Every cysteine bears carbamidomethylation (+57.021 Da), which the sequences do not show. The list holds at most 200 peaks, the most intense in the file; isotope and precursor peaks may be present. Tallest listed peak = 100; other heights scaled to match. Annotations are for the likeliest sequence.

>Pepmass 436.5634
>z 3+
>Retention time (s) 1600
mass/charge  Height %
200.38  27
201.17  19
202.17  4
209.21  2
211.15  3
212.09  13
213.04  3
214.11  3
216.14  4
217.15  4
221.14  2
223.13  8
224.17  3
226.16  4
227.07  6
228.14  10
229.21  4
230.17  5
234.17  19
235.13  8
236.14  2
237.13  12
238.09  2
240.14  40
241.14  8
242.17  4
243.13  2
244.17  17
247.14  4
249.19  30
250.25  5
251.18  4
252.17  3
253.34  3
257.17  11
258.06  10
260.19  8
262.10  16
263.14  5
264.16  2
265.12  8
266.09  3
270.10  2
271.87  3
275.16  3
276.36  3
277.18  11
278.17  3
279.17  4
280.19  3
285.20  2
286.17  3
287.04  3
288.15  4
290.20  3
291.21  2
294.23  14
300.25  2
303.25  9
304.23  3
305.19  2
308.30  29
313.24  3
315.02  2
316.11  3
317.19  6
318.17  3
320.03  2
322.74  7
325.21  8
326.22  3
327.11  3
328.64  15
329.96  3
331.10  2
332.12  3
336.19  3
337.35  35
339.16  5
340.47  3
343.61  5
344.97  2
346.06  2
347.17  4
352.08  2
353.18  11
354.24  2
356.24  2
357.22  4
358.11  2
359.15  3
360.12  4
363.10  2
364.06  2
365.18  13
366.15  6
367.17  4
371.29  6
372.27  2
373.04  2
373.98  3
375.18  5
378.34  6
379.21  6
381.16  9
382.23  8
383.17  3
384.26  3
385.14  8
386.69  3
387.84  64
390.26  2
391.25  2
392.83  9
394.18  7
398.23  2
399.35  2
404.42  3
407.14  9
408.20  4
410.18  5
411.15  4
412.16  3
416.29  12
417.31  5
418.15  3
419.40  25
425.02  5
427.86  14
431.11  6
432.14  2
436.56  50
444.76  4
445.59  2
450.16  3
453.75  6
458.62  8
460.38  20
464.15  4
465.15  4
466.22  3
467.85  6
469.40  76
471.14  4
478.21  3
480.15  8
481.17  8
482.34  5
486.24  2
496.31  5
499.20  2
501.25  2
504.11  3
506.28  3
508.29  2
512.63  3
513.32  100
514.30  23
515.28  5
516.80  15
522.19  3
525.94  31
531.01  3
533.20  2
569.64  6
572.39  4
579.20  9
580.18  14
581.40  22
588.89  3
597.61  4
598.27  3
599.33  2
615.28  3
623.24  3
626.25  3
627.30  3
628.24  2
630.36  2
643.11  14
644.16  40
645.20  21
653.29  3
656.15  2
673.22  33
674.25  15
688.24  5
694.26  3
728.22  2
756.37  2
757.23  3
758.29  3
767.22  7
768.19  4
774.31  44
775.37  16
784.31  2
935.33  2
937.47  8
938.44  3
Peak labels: y2 at 303.25 | y3 at 416.29 | y4 at 513.32 | y4^2 at 257.17 | y5 at 673.22 | y5^2 at 337.35 | y6 at 774.31 | y6^2 at 387.84 | y7^2 at 469.40 | y8^2 at 525.94 | b3-18 at 353.18 | b3-18 isotope at 354.24 | y4 isotope at 514.30 | y5 isotope at 674.25 | y6 isotope at 775.37
Sequences that fit:
1. EQLYTCPLKR	99%
Chemical formula: C57H94N16O17S
Error: -1.5 ppm
Matched intensity: 30%
Protein: Endospore coat-associated protein YheC (yheC, O07544)
Residues: 336-345
Order not shown by the fragments: E1-Q2, K9-R10

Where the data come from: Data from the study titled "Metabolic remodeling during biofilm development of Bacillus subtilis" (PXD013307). organism=Bacillus subtilis subsp. subtilis NCIB 3610 = ATCC 6051 = DSM 10. Time-resolved study of metabolic remodeling during pellicle biofilm development in Bacillus subtilis, combining metabolomics, transcriptomics and proteomics. Biofilm cells were sampled at time points from 8 to 32 hours of growth; these runs are proteomic analyses of late biofilm time points. Conditions of this sample: strain: NCIB 3610; material: pellicle biofilm cells; time: 28 h. Protease: trypsin. Tandem mass spectra were obtained by HCD. Fragment tolerance: 0.5 m/z.